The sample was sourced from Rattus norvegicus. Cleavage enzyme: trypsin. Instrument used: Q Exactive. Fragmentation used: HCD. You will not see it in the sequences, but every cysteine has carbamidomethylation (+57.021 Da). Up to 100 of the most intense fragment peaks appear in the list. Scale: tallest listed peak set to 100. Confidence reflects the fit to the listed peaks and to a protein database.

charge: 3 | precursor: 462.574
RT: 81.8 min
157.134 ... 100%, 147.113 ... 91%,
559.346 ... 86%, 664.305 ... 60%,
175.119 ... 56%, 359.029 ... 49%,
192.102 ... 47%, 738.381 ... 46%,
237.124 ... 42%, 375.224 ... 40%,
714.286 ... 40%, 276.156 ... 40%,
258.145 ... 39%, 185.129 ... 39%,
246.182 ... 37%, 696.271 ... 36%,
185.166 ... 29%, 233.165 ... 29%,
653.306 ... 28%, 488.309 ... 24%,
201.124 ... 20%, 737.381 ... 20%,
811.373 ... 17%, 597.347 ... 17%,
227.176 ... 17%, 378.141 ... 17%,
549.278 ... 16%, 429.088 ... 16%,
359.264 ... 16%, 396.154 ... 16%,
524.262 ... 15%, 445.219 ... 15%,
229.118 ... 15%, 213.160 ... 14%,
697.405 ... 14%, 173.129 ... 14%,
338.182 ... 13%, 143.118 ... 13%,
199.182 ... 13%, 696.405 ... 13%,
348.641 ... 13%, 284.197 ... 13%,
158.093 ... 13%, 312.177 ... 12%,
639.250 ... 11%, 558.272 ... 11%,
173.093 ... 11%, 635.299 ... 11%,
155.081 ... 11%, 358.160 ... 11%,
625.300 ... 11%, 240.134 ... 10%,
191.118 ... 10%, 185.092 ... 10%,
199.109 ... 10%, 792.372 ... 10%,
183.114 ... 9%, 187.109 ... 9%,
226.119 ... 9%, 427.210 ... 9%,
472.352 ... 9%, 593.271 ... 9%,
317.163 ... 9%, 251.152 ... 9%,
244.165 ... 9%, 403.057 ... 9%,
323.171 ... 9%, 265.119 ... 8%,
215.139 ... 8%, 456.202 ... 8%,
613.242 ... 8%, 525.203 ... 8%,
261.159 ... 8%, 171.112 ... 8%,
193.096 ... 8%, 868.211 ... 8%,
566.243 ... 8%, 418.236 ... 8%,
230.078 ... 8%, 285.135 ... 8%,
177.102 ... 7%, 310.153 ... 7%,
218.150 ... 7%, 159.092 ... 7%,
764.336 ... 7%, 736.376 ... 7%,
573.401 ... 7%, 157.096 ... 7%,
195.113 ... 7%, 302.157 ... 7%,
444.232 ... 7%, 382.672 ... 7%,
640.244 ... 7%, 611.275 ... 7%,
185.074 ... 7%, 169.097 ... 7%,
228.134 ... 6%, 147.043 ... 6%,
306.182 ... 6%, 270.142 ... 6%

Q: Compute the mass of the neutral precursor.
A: 1384.700 Da; that is (m/z − 1.00728) times 3.

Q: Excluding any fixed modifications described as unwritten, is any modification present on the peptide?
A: No modification to report.

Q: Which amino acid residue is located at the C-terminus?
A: It is lysine (K).

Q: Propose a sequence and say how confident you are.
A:
1. EEHFNGIALVEK	99%

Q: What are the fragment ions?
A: 147.11 -> y1, 258.15 -> y2-H2O, 276.16 -> y2, 284.20 -> int ALV, 348.64 -> b6-H2O²⁺, 375.22 -> y3, 378.14 -> b3-H2O, 396.15 -> b3, 456.20 -> int HFNG, 488.31 -> y4, 559.35 -> y5, 639.25 -> b5-H2O, 696.27 -> b6-H2O, 714.29 -> b6